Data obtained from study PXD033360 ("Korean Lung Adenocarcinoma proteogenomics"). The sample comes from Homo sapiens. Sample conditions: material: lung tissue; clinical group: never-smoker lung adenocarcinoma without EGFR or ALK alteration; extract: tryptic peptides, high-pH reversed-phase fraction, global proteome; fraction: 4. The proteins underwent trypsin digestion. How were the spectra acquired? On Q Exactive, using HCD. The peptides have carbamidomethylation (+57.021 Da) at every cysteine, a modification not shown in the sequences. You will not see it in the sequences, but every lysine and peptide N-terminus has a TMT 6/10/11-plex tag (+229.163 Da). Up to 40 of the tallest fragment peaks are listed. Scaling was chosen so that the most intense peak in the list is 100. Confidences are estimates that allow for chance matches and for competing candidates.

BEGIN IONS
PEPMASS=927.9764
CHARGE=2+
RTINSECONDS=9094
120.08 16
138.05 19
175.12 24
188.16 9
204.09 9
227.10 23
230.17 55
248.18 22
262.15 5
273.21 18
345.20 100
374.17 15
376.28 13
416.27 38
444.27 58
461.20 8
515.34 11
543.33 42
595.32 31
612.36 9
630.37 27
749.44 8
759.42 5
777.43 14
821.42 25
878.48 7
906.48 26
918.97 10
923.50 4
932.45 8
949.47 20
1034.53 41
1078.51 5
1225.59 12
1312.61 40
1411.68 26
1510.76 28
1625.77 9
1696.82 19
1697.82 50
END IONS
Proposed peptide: DVVSFEQPEFSVSR
Confidence: almost certain, 99%
Modifications: only the fixed ones
Monoisotopic mass: 1853.9362 Da
Error: +1.1 ppm
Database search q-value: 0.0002
Precursor neutral mass: 1853.938 Da
Residues whose order the peaks leave open: P8-E9, F10-V12
Assigned peaks: 120.08 F immonium, 175.12 y(1), 227.10 internal-PE, 230.17 intact tag, 262.15 y(2), 345.20 b(1), 374.17 internal-PEF, 416.27 a(2), 444.27 b(2), 461.20 internal-PEFS, 515.34 a(3), 543.33 b(3), 595.32 y(5), 612.36 b(4)-H2O, 630.37 b(4), 749.44 a(5), 759.42 b(5)-H2O, 777.43 b(5), 821.42 y(7), 878.48 a(6), 906.48 b(6), 918.97 prec-H2O^2, 932.45 y(8)-NH3, 949.47 y(8), 1034.53 b(7), 1078.51 y(9), 1225.59 y(10), 1312.61 y(11), 1411.68 y(12), 1510.76 y(13)